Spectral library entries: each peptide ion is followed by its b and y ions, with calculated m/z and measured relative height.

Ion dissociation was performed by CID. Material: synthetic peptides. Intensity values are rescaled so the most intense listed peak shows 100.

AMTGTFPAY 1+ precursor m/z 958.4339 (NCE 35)
304.133 : 1 b3
350.171 : 39 y3
361.154 : 2 b4
462.202 : 2 b5
497.239 : 34 y4
598.287 : 2 y5
609.270 : 100 b6
655.309 : 6 y6
706.323 : 5 b7
756.356 : 58 y7
777.360 : 31 b8
887.397 : 1 y8

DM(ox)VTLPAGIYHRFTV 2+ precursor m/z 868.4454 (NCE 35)
263.070 : 3 b2
362.138 : 3 b3
366.202 : 1 y3
463.186 : 5 b4
468.259 : 1 y7^2
496.769 : 1 y8^2
522.303 : 7 y4
532.288 : 1 y9^2
576.270 : 4 b5
580.814 : 7 y10^2
607.797 : 1 b11^2
637.356 : 5 y11^2
659.362 : 9 y5
673.323 : 1 b6
685.848 : 5 b12^2
687.880 : 7 y12^2
737.414 : 7 y13^2
744.360 : 1 b7
759.382 : 8 b13^2
801.381 : 10 b8
809.906 : 15 b14^2
810.932 : 28 y14^2
822.426 : 21 y6
914.465 : 3 b9
935.510 : 3 y7
992.531 : 10 y8
1063.568 : 4 y9
1077.529 : 1 b10
1160.621 : 100 y10
1214.587 : 3 b11
1273.705 : 7 y11
1370.688 : 1 b12
1374.753 : 5 y12
1473.821 : 1 y13
1517.757 : 1 b13

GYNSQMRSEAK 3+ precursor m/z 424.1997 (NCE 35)
147.113 : 1 y1
218.150 : 3 y2
221.092 : 17 b2
295.666 : 1 y5^2
335.135 : 2 b3
347.193 : 1 y3
361.187 : 6 y6^2
419.187 : 2 b7^2
425.216 : 1 y7^2
434.225 : 1 y4
468.732 : 18 y8^2
525.753 : 100 y9^2
550.226 : 4 b5
562.743 : 1 b10^2
590.326 : 1 y5
681.266 : 1 b6
837.367 : 1 b7

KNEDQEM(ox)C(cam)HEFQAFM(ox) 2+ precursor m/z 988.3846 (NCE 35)
313.122 : 12 y2
372.188 : 3 b3
384.159 : 8 y3
446.179 : 1 b7^2
463.197 : 1 y7^2
487.215 : 40 b4
512.217 : 7 y4
526.195 : 1 b8^2
543.213 : 1 y8^2
594.724 : 2 b9^2
615.273 : 4 b5
659.245 : 17 b10^2
659.286 : 17 y5
681.252 : 1 y10^2
732.780 : 3 b11^2
744.316 : 17 b6
745.281 : 10 y11^2
788.328 : 23 y6
796.809 : 14 b12^2
867.316 : 6 y13^2
891.351 : 14 b7
925.387 : 100 y7

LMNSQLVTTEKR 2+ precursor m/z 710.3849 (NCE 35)
245.132 : 6 b2
303.214 : 25 y2
359.175 : 6 b3
367.214 : 2 y6^2
432.257 : 10 y3
446.207 : 3 b4
531.301 : 9 y9^2
533.304 : 23 y4
574.265 : 13 b5
588.323 : 76 y10^2
623.329 : 4 b11^2
634.352 : 100 y5
653.843 : 26 y11^2
687.349 : 24 b6
733.420 : 88 y6
786.418 : 11 b7
846.504 : 76 y7
887.466 : 5 b8
974.563 : 27 y8
988.513 : 2 b9
1061.595 : 33 y9
1117.556 : 9 b10
1175.638 : 29 y10
1245.651 : 4 b11
1306.678 : 1 y11

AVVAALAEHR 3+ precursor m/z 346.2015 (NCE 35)
156.593 : 1 y2^2
171.113 : 9 b2
175.119 : 1 y1
221.114 : 1 y3^2
256.632 : 1 y4^2
270.181 : 2 b3
312.178 : 1 y2
313.174 : 1 y5^2
341.218 : 1 b4
348.693 : 1 y6^2
384.212 : 10 y7^2
412.255 : 1 b5
433.746 : 100 y8^2
441.220 : 1 y3
483.280 : 2 y9^2
512.258 : 1 y4
525.340 : 1 b6
596.377 : 1 b7
625.342 : 1 y5
696.379 : 1 y6
725.419 : 1 b8

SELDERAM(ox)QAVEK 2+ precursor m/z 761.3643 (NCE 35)
217.082 : 3 b2
276.155 : 16 y2
330.166 : 2 b3
361.181 : 1 y6^2
375.224 : 15 y3
401.190 : 2 b7^2
445.193 : 5 b4
446.261 : 20 y4
474.708 : 15 b8^2
474.750 : 15 y8^2
538.737 : 9 b9^2
539.271 : 100 y9^2
574.235 : 36 b5
574.256 : 36 b10^2
574.320 : 36 y5
596.785 : 9 y10^2
623.790 : 15 b11^2
653.327 : 54 y11^2
721.355 : 15 y6
792.392 : 7 y7
801.374 : 7 b7
948.409 : 30 b8
948.493 : 30 y8
1076.468 : 17 b9
1077.536 : 13 y9
1147.505 : 27 b10
1192.563 : 3 y10
1246.573 : 70 b11
1305.647 : 1 y11
1375.616 : 36 b12

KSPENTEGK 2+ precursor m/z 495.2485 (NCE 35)
204.134 : 6 y2
216.134 : 9 b2
339.159 : 6 y6^2
387.685 : 11 y7^2
431.201 : 28 y8^2
548.267 : 5 y5
556.273 : 11 b5
677.310 : 4 y6
774.363 : 100 y7
786.363 : 21 b7
843.384 : 10 b8
861.395 : 65 y8

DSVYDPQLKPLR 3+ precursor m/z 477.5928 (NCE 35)
175.119 : 2 y1
193.132 : 1 y3^2
203.066 : 2 b2
257.179 : 1 y4^2
288.203 : 1 y2
302.135 : 3 b3
313.721 : 1 y5^2
377.750 : 1 y6^2
385.256 : 1 y3
426.277 : 12 y7^2
465.198 : 1 b4
483.790 : 1 y8^2
513.351 : 1 y4
523.761 : 1 b9^2
565.322 : 100 y9^2
572.288 : 1 b10^2
580.225 : 1 b5
614.856 : 26 y10^2
626.435 : 1 y5
628.830 : 1 b11^2
658.372 : 1 y11^2
677.278 : 1 b6
754.493 : 1 y6
851.546 : 1 y7
918.420 : 1 b8

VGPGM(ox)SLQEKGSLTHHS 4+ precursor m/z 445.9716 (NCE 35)
157.097 : 7 b2
190.587 : 1 y3^2
241.111 : 2 y4^2
243.109 : 2 y2
254.150 : 1 b3
289.487 : 1 y8^3
297.653 : 1 y5^2
311.171 : 2 b4
332.502 : 1 y9^3
341.169 : 1 y6^2
369.680 : 3 y7^2
375.188 : 3 y10^3
380.168 : 5 y3
412.883 : 2 y11^3
441.893 : 1 y12^3
458.207 : 2 b5
481.215 : 5 y4
490.905 : 3 y13^3
498.249 : 6 y9^2
509.912 : 11 y14^3
513.593 : 1 b15^3
522.263 : 4 b10^2
545.239 : 13 b6
559.279 : 3 b16^3
561.270 : 100 y16^3
562.278 : 39 y10^2
594.290 : 8 b12^2
594.299 : 8 y5
618.820 : 2 y11^2
650.832 : 2 b13^2
658.323 : 1 b7
662.336 : 4 y12^2
681.331 : 1 y6
701.356 : 1 b14^2
735.854 : 1 y13^2
738.353 : 1 y7
764.365 : 2 y14^2
786.381 : 1 b8
866.448 : 1 y8
915.424 : 1 b9
995.490 : 1 y9
1123.549 : 1 y10

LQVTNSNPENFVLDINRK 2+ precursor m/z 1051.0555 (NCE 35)
303.214 : 1 y2
341.218 : 3 b3
417.257 : 7 y3
442.266 : 2 b4
530.341 : 39 y4
556.309 : 2 b5
624.341 : 1 y10^2
643.341 : 4 b6
645.368 : 23 y5
672.867 : 3 y11^2
729.889 : 4 y12^2
757.384 : 7 b7
758.452 : 34 y6
773.405 : 3 y13^2
830.426 : 10 y14^2
854.437 : 2 b8
857.520 : 21 y7
880.950 : 31 y15^2
930.484 : 41 y16^2
978.003 : 6 b17^2
983.479 : 6 b9
994.513 : 5 y17^2
1004.589 : 16 y8
1097.522 : 3 b10
1118.632 : 24 y9
1244.591 : 9 b11
1247.674 : 6 y10
1343.659 : 7 b12
1344.727 : 100 y11
1456.743 : 6 b13
1458.770 : 20 y12
1545.802 : 17 y13
1571.770 : 19 b14
1659.845 : 10 y14
1684.854 : 4 b15
1760.893 : 10 y15
1798.897 : 1 b16
1859.961 : 5 y16
1954.998 : 1 b17